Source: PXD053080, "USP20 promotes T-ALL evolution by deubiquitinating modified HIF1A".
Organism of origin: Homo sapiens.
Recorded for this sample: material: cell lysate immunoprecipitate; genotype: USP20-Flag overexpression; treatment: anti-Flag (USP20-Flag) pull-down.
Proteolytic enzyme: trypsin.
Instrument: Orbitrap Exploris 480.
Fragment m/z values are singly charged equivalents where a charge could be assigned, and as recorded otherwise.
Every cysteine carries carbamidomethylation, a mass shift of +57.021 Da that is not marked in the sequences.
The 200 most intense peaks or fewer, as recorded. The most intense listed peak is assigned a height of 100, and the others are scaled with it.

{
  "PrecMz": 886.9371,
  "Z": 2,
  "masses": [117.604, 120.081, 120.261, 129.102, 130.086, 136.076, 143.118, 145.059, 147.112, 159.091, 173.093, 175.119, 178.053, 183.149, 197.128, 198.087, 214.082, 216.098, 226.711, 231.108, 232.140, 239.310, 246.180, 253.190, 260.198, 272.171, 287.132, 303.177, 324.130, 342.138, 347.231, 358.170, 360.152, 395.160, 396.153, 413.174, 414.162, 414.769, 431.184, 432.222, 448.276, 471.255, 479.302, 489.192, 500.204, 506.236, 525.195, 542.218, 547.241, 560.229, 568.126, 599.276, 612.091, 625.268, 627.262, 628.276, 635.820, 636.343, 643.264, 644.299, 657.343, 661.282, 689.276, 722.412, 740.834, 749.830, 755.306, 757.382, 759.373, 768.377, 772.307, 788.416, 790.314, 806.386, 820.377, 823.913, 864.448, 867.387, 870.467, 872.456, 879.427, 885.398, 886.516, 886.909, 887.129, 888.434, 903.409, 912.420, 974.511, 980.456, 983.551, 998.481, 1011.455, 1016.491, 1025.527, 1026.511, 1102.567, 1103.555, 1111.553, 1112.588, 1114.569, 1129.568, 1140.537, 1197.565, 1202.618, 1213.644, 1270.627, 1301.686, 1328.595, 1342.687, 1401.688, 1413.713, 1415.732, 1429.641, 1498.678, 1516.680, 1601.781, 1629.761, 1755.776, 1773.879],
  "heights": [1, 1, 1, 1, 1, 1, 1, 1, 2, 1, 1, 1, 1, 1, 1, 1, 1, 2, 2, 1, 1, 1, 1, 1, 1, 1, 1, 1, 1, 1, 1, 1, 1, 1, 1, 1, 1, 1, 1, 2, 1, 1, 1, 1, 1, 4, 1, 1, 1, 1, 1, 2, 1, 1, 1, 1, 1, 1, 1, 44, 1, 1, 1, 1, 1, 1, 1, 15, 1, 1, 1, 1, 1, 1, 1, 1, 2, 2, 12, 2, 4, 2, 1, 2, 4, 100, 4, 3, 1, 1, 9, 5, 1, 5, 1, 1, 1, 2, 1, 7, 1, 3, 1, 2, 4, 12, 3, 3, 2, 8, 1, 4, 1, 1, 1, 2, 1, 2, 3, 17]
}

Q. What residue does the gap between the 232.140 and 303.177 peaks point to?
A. Here the gap is 71.037, a match for alanine (A) with its residue mass of 71.037.

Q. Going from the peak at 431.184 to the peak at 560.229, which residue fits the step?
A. The two peaks differ by 129.045; this matches glutamate (E), residue mass 129.043.

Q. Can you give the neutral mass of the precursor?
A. 1771.860 Da, i.e. (m/z − 1.00728) × 2.

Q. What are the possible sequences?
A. GSSQAETELLIPDEAGR
Est. probability: 0.99
Alternatives: none

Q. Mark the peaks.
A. y1 (175.119); y2 (232.140); y3 (303.177); y4 (432.222); y5 (547.241); y6 (644.299); y7 (757.382); y8 (870.467); y9 (983.551); y10 (1112.588); y11 (1213.644); y12 (1342.687); y13 (1413.713); b2 (145.059); b4 (360.152); b5 (431.184); b6 (560.229); b7 (661.282); b8 (790.314); b9 (903.409); b10 (1016.491); b11 (1129.568); y6-NH3 (627.262); y15-NH3++ (806.386); b3-H2O (214.082); b4-H2O (342.138); b5-H2O (413.174); b5-NH3 (414.162); b6-H2O (542.218); b7-H2O (643.264); b8-H2O (772.307); b10-H2O (998.481); b11-H2O (1111.553); internal SQ-H2O (198.087); internal SQ (216.098); internal SQA (287.132)

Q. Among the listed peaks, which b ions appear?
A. b2, b4, b5, b6, b7, b8, b9, b10 and b11.